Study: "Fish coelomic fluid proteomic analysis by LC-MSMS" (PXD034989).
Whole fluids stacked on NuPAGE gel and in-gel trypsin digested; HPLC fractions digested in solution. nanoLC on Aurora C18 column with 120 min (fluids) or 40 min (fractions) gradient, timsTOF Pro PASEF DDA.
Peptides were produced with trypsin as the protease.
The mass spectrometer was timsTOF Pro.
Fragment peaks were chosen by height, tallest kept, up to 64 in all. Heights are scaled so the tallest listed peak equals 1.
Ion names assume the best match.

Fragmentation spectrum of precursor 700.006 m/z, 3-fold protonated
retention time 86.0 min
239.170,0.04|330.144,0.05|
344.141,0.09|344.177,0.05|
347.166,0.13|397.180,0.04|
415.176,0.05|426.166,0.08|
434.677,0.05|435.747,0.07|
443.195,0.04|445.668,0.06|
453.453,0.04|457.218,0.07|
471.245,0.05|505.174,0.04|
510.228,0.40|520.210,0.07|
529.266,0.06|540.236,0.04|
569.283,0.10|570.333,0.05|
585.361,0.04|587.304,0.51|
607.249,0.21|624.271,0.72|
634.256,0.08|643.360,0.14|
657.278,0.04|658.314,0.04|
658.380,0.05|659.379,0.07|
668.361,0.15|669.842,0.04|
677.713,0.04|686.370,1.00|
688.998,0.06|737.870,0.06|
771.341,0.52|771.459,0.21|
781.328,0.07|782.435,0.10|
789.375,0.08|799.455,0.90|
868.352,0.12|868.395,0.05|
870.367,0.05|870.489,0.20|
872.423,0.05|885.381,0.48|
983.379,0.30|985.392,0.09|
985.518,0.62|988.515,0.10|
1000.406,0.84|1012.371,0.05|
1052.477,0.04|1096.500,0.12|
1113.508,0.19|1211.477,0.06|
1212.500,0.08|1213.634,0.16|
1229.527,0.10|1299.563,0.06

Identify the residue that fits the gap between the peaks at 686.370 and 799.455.
Gap: 113.085 | Match: leucine or isoleucine (L/I) | Residue mass: 113.084

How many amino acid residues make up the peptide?
18 residues long.

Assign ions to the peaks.
b6 (686.370); b7 (799.455); y8 (1000.406); y5 (624.271); b9 (985.518); y6 (771.341); b5 (587.304); y7 (885.381); y4 (510.228); y8-NH3 (983.379); y5-NH3 (607.249); a7 (771.459); b8 (870.489); b11 (1213.634); b6-H2O (668.361); y3 (347.166); y7-NH3 (868.352); b7-NH3 (782.435); b8(2+) (435.747); y11 (1299.563); b13(2+) (737.870); y3-NH3 (330.144); y7-NH3(2+) (434.677); y7(2+) (443.195)

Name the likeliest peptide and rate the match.
KTLEDVLADLDNFNYGDR
Confidence: near certain, 99%

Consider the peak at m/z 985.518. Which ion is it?
It is b9 at m/z 985.518: the first 9 residues (KTLEDVLAD), charge 1+.

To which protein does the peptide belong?
C3/C5 convertase (cfb, A0A8C7RYX2, Oncorhynchus mykiss), residues 325 to 342 (other genes whose proteins hold it: 2).

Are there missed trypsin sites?
The count is 1, after K1.

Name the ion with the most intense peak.
For m/z 686.370, the assignment is b6: the first 6 residues (KTLEDV), charge 1+.